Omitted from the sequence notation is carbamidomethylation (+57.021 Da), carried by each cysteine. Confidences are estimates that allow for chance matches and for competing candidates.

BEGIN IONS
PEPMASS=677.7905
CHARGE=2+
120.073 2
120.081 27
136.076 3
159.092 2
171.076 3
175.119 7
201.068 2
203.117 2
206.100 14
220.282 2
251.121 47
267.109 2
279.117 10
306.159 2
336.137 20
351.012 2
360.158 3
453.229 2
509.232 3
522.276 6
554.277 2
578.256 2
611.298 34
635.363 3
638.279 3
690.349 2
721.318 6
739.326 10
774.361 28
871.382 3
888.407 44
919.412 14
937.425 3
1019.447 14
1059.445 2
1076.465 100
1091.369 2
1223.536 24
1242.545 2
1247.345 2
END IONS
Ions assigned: imm. F = 120.08; imm. Y = 136.08; y(1) = 175.12; a(2) = 251.12; b(2) = 279.12; y(2) = 306.16; b(3) = 336.14; y(3) = 453.23; y(4) = 554.28; y(5) = 611.30; y(6) = 774.36; y(7)-NH3 = 871.38; y(7) = 888.41; y(8) = 1019.45; y(9)-NH3 = 1059.45; y(9) = 1076.47; y(10) = 1223.54
Sequence: MFGMNYGTFMR
Certainty: firm, 99%
Mods: none
Monoisotopic mass: 1353.5668 Da
Precursor error: -0.3 ppm
Explained intensity: 80%
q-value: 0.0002
Source protein: Retinal-specific ATP-binding cassette transporter-like isoform X1 (LOC113505221, A0A7E5WS46)
Location: 177-187
Species: Trichoplusia ni
Residues whose order the peaks leave open: none

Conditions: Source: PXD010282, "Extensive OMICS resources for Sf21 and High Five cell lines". The study covers Spodoptera frugiperda and Trichoplusia ni. Digestion enzyme: trypsin. Where isotope peaks gave a fragment's charge, it was converted to its singly charged m/z.